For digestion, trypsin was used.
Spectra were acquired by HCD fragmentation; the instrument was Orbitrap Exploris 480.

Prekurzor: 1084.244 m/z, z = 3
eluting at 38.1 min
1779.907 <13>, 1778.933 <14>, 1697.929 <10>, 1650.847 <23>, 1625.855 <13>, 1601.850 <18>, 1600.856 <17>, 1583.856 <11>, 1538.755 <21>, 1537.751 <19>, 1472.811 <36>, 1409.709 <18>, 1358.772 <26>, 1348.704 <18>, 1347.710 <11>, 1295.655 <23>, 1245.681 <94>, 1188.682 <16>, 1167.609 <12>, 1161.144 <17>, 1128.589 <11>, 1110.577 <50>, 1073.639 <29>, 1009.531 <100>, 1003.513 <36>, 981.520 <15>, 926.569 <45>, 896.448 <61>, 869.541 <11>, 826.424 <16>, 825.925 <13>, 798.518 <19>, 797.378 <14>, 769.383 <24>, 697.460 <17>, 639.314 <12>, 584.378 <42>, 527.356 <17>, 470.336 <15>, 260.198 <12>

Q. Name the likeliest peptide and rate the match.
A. (pyro)-QIREEGTVITGQNQLQNLGDFGATLGGPILK [0.99]

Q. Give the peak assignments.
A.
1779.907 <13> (unknown), 1778.933 <14> (b16+), 1697.929 <10> (unknown), 1650.847 <23> (b15+), 1625.855 <13> (parent++), 1601.850 <18> (y16+ isotope), 1600.856 <17> (y16+), 1583.856 <11> (y16-NH3+), 1538.755 <21> (b14+ isotope), 1537.751 <19> (b14+), 1472.811 <36> (y15+), 1409.709 <18> (b13+), 1358.772 <26> (y14+), 1348.704 <18> (unknown), 1347.710 <11> (unknown), 1295.655 <23> (b12+), 1245.681 <94> (y13+), 1188.682 <16> (y12+), 1167.609 <12> (b11+), 1161.144 <17> (unknown), 1128.589 <11> (unknown), 1110.577 <50> (b10+), 1073.639 <29> (y11+), 1009.531 <100> (b9+), 1003.513 <36> (b18++), 981.520 <15> (unknown), 926.569 <45> (y10+), 896.448 <61> (b8+), 869.541 <11> (y9+), 826.424 <16> (b15++ isotope), 825.925 <13> (b15++), 798.518 <19> (y8+), 797.378 <14> (b7+), 769.383 <24> (b14++), 697.460 <17> (y7+), 639.314 <12> (b5+), 584.378 <42> (y6+), 527.356 <17> (y5+), 470.336 <15> (y4+), 260.198 <12> (y2+)

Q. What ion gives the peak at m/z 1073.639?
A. What appears at m/z 1073.639 is y11+, namely the last 11 residues (FGATLGGPILK), charge 1+.

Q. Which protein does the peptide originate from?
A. TonB-dependent transporter Oar (oar, P38370), residues 268 to 298.